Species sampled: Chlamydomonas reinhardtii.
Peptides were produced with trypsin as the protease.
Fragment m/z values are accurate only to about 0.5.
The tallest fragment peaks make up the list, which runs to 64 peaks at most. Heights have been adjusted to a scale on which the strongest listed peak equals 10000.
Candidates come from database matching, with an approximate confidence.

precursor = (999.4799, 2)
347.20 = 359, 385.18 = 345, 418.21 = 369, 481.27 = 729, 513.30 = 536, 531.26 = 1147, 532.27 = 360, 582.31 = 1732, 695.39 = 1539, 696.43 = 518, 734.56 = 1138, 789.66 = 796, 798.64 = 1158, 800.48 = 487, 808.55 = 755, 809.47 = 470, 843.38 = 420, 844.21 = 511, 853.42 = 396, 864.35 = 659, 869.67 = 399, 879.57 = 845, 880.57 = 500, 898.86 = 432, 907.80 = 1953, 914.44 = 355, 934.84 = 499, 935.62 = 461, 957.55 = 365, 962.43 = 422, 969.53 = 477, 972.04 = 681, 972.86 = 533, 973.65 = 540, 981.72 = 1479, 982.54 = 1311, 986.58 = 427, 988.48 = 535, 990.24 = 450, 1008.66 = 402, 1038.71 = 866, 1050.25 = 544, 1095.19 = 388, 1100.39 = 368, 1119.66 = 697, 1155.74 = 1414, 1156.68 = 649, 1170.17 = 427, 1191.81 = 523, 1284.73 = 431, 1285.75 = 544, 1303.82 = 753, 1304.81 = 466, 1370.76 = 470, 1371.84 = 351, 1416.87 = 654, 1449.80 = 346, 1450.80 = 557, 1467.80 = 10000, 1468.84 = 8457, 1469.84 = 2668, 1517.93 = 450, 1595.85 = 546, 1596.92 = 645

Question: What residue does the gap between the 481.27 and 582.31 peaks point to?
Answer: A difference of 101.04 is observed; it matches threonine (T), residue mass 101.05.

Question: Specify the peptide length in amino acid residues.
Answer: Peptide length = 18 residues.

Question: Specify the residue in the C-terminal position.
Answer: Lysine [K].

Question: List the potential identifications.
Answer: ALSMQPSQFEALLTSC(+57.02)SK
Chance of being right: 0.99
Alternative assignments: none

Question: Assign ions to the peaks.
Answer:
1467.80,y13
1468.84,y13 isotope
907.80,y16^2+
582.31,y5
695.39,y6
1155.74,y10
798.64,y14^2+
531.26,b5
734.56,y13^2+
879.57,y8
808.55,y7
1303.82,b12
481.27,y4
1119.66,b10
1416.87,b13
1156.68,y10 isotope
1596.92,y14 isotope
1450.80,y13-NH3
1595.85,y14
1285.75,b12-H2O
973.65,b9-NH3
513.30,b5-H2O
696.43,y6 isotope
880.57,y8 isotope
1370.76,y12
809.47,y7 isotope
1304.81,b12 isotope
1517.93,b14
843.38,b8
1008.66,y9
532.27,b5 isotope
1371.84,y12 isotope
1449.80,y13-H2O

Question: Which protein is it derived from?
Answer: Pherophorin domain-containing protein (CHLRE_11g468800v5, A0A2K3D874), residues 259 to 276.

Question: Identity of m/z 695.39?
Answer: The m/z 695.39 peak is y6, meaning the last 6 residues (LTSCSK), charge 1+.

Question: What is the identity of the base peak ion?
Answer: The ion at m/z 1467.80 is y13, corresponding to the last 13 residues (PSQFEALLTSCSK), charge 1+.

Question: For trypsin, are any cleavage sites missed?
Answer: Zero.